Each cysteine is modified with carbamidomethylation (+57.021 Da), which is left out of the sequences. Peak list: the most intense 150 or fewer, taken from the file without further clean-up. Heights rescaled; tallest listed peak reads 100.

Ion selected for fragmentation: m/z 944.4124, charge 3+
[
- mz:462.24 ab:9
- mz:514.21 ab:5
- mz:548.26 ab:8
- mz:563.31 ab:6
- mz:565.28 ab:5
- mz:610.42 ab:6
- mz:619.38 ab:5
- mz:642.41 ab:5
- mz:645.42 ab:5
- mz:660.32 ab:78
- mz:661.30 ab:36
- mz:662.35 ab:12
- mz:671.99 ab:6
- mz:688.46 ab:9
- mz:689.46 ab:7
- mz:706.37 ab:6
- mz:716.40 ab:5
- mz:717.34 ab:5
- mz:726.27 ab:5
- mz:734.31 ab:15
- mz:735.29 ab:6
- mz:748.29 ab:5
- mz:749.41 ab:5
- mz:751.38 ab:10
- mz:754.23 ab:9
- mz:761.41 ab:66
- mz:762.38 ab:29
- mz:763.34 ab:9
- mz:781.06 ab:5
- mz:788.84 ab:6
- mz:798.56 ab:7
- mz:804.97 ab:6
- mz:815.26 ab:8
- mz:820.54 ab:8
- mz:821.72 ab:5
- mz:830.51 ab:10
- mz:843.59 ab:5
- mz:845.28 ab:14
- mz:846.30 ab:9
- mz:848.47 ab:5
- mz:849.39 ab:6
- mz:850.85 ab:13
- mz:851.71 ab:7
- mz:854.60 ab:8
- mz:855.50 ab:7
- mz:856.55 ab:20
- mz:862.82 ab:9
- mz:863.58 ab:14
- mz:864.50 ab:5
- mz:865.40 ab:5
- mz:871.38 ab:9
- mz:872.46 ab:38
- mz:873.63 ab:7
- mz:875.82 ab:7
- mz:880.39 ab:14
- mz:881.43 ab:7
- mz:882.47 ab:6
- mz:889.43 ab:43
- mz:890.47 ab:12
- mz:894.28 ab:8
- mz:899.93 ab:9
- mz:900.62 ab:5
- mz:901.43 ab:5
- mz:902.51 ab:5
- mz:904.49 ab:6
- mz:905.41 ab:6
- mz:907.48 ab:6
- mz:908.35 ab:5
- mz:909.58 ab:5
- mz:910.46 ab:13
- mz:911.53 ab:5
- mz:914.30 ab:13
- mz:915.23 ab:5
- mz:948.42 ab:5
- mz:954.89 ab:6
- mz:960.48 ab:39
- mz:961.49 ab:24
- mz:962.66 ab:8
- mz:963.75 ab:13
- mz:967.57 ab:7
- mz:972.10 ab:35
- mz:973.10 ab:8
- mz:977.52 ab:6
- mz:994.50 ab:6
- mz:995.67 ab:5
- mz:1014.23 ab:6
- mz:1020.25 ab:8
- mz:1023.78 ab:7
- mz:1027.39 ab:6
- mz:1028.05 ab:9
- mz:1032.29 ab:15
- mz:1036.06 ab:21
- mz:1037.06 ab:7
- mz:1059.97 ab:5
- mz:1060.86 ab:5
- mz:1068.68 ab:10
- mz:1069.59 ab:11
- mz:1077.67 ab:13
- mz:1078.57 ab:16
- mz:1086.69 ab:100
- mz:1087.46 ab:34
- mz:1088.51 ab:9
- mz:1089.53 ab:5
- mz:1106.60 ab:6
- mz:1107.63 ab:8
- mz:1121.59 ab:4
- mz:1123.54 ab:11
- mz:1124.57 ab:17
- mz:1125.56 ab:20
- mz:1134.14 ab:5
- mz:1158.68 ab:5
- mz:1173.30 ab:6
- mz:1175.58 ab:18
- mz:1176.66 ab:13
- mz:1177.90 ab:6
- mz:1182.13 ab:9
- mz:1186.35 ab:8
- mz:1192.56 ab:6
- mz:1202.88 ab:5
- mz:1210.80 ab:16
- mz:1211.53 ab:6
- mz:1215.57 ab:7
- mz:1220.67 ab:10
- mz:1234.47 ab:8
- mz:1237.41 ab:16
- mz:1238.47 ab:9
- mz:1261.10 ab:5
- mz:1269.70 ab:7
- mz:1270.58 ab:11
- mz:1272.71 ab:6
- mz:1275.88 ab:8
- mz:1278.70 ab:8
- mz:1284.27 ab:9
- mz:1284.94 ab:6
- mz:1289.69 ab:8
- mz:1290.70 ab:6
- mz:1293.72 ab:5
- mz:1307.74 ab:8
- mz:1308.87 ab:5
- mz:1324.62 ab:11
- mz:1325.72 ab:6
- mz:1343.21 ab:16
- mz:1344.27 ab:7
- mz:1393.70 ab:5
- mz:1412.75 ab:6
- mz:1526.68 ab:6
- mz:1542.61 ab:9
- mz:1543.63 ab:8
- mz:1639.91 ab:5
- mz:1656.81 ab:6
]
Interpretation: VFFGNWENENSSMNSQAQTPTWEK - firm, 99%
Modifications: none | Theoretical neutral mass: 2830.2293 Da | Share of listed intensity explained: 50% | Bonds covered: 17 of 23 | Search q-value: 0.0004 | Organism: Mesomycoplasma hyopneumoniae | Neutral mass: 2830.215 Da | Termini: one end was not made by the enzyme | Order not fixed by the main ion series: V1-N5, S12-M13, W22-E23
Peak annotations: y3 = 462.24, y4 = 563.31, y5 = 660.32, y6 = 761.41, y7 = 889.43, y8 = 960.48, y9 = 1088.51, y10 = 1175.58, y11 = 1289.69, y13++ = 754.23, b5 = 565.28, b6 = 751.38, b7 = 880.39, b8 = 994.50, b9 = 1123.54, b10 = 1237.41, b11 = 1324.62, b13 = 1542.61, b15++ = 872.46, b17++ = 972.10, b18++ = 1036.06, b19++ = 1086.69, b23++ = 1343.21, y7-H2O = 871.38, y16-H2O++ = 910.46, y20-H2O++ = 1182.13, b5-NH3 = 548.26, b6-NH3 = 734.31, b15-H2O++ = 863.58, b19-H2O++ = 1077.67, y5 iso1 = 661.30, b6-NH3 iso1 = 735.29, y6 iso1 = 762.38, b7 iso1 = 881.43, y7 iso1 = 890.47, y8 iso1 = 961.49, b8 iso1 = 995.67, y9 iso1 = 1089.53, y10 iso1 = 1176.66, b10 iso1 = 1238.47, y11 iso1 = 1290.70, b11 iso1 = 1325.72, b13 iso1 = 1543.63

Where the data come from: Organisms in this study: Mesomycoplasma hyopneumoniae 232 and Mycoplasma feriruminatoris. Peptides were generated by digestion with trypsin. Instrument: LTQ Orbitrap Velos, CID. The fragment scans are low resolution (about ±0.5 m/z).